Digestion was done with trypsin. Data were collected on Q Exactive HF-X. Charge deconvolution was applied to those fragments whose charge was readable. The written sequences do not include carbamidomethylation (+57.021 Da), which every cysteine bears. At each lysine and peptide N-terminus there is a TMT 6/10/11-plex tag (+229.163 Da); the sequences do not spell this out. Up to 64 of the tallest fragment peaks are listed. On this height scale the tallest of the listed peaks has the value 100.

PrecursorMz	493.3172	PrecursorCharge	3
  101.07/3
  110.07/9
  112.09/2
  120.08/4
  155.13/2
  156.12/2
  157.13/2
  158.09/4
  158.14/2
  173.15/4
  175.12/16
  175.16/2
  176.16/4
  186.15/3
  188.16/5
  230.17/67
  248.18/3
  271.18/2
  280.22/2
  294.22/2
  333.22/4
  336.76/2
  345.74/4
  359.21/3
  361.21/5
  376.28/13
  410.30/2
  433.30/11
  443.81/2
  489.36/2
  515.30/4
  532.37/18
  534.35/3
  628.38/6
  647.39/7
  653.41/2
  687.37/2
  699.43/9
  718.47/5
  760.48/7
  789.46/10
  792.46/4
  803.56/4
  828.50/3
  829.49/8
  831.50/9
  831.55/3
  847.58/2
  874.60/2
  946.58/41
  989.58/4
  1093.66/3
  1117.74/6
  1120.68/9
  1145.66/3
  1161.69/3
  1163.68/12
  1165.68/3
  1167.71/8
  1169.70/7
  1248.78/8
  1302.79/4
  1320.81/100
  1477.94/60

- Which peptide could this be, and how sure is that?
  MKLDVGK - 99%

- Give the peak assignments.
  376.28 is y1; 433.30 is y2; 532.37 is y3; 647.39 is y4; 760.48 is y5; 1117.74 is y6; 361.21 is b1; 718.47 is b2; 831.55 is b3; 946.58 is b4; 333.22 is a1; 803.56 is a3; 1477.94 is precursor; 230.17 is tag ion

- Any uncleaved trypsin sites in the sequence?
  1, located after K2.

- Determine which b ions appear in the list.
  b1, b2, b3 and b4.